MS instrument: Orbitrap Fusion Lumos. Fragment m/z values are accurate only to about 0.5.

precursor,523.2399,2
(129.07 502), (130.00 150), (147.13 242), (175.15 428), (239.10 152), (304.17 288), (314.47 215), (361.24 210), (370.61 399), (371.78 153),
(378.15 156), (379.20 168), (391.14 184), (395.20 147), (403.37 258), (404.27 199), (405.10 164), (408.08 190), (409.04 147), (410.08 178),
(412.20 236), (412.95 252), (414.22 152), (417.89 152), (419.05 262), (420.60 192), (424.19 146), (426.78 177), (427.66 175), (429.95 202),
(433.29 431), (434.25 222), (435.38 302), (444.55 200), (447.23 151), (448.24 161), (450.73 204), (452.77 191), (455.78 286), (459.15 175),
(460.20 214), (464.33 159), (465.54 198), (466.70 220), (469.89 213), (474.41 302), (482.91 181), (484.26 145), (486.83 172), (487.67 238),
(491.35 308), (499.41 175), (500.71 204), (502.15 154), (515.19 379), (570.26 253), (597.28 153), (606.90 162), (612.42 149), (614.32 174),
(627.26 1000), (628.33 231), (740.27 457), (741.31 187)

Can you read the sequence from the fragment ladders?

The precursor has m/z 523.2399 and charge 2+, which gives a neutral mass of 1044.465 Da.

y ladder from the C-terminus, baseline water + proton = 19.018:
y1 175.15: +156.13 = R
y2 304.17: +129.02 = E
y3 433.29: +129.12 = E
y4 570.26: +136.97 = H
y5 627.26: +57.00 = G
y6 740.27: +113.01 = L/I
Last y -> MH+ (whole peptide): 305.20 = a gap of unknown composition

These steps get as far as [305.20 Da]LGHEER, leaving the gaps open. L stands for leucine or isoleucine, which have the same mass.

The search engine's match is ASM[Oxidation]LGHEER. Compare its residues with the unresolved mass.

305.20: ASM[Oxidation], 305.105 by calculation
Calculated mass 1044.466 Da; observed 1044.465 Da.

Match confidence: almost certain, 99%
Assignments: y5 = 627.26 | y6 = 740.27 | y3 = 433.29 | y1 = 175.15 | y6 2+ = 370.61 | prec-NH3 2+ = 515.19 | y2 = 304.17 | y4 = 570.26 | y5 13C = 628.33 | y6 13C = 741.31